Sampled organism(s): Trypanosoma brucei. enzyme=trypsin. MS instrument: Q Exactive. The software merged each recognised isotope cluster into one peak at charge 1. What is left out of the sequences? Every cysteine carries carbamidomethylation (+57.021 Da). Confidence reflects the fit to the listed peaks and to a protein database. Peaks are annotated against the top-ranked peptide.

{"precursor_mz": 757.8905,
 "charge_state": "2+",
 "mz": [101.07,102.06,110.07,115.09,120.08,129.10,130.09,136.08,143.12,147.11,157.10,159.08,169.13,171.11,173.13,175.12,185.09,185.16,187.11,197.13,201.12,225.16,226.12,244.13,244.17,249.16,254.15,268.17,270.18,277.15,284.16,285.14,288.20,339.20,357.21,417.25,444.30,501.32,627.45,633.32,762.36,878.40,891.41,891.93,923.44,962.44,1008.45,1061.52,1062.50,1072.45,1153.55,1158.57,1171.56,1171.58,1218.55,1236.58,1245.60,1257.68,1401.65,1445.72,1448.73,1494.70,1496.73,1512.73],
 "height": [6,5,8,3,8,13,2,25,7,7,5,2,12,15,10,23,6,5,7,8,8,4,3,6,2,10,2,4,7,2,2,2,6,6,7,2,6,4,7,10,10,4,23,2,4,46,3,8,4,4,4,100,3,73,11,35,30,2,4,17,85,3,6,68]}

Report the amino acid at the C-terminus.
Arginine (R).

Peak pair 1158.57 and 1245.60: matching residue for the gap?
A gap of 87.03 fits serine (S), residue mass 87.03.

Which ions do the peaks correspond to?
102.06 = immonium E; 143.12 = a2; 171.11 = b2; 175.12 = y1; 226.12 = internal GVS-18; 244.13 = internal GVS; 268.17 = internal PVA; 270.18 = b3; 284.16 = internal VSP; 288.20 = y2; 339.20 = b4-18; 357.21 = b4; 417.25 = y3; 633.32 = y5; 762.36 = y6; 891.41 = y7; 962.44 = y8; 1061.52 = y9; 1158.57 = y10; 1245.60 = y11

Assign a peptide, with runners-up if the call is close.
  IGVSPVAEESEELR: 99%

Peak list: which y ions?
y1, y2, y3, y5, y6, y7, y8, y9, y10 and y11.